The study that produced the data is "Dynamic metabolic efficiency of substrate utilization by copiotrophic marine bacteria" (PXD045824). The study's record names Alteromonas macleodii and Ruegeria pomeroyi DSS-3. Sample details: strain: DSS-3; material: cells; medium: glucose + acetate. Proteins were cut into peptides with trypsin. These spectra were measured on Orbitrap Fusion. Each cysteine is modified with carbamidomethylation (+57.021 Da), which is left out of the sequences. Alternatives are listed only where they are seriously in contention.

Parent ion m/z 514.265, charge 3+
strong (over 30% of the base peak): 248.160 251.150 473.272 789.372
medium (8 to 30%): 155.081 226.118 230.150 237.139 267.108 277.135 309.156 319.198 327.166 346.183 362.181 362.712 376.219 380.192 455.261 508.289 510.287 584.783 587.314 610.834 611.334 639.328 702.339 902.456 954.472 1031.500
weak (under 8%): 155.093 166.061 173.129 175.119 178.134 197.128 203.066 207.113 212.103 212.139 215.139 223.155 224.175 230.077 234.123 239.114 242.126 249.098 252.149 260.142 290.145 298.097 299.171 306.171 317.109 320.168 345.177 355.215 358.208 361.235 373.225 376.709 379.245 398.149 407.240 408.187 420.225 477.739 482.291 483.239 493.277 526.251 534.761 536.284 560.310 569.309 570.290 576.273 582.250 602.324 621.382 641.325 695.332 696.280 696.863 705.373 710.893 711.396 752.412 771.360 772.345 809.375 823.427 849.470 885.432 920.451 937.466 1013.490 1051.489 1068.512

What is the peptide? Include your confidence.
MKLHELSDNPGATK - 99%

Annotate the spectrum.
PG internal 155.081
SD internal 203.066
NP internal 212.103
LH-CO internal 223.155
PGA internal 226.118
DN internal 230.077
y(2)-H2O 230.150
y(5)(2+) 237.139
HE-CO internal 239.114
y(2) 248.160
HE-H2O internal 249.098
LH internal 251.150
b(2) 260.142
HE internal 267.108
SDN internal 317.109
y(3) 319.198
b(5)(2+) 320.168
PGAT internal 327.166
b(3)-H2O 355.215
y(4)-H2O 358.208
LHE-H2O internal 362.181
b(3) 373.225
y(4) 376.219
b(6)(2+) 376.709
KLH internal 379.245
LHE internal 380.192
b(7)(2+) 420.225
y(5)-H2O 455.261
y(5) 473.272
b(8)(2+) 477.739
a(4) 482.291
LHEL internal 493.277
KLHE internal 508.289
b(4) 510.287
b(9)-NH3(2+) 526.251
b(9)(2+) 534.761
y(6)-H2O 569.309
y(6)-NH3 570.290
y(11)-NH3(2+) 576.273
y(11)(2+) 584.783
y(6) 587.314
a(5) 611.334
b(5) 639.328
y(12)(2+) 641.325
y(13)-NH3(2+) 696.863
y(7) 702.339
y(13)(2+) 705.373
b(6) 752.412
y(8)-H2O 771.360
y(8)-NH3 772.345
y(8) 789.372
y(9)-NH3 885.432
y(9) 902.456
b(8) 954.472
y(10)-H2O 1013.490
y(10) 1031.500
b(9)-NH3 1051.489
b(9) 1068.512
Another precursor seems to contribute: MEHCASLTGGRPGVLHGNR (4+, m/z 513.00): y(1) 175.119, y(3) 346.183, b(3) 398.149, y(4) 483.239, y(8) 849.470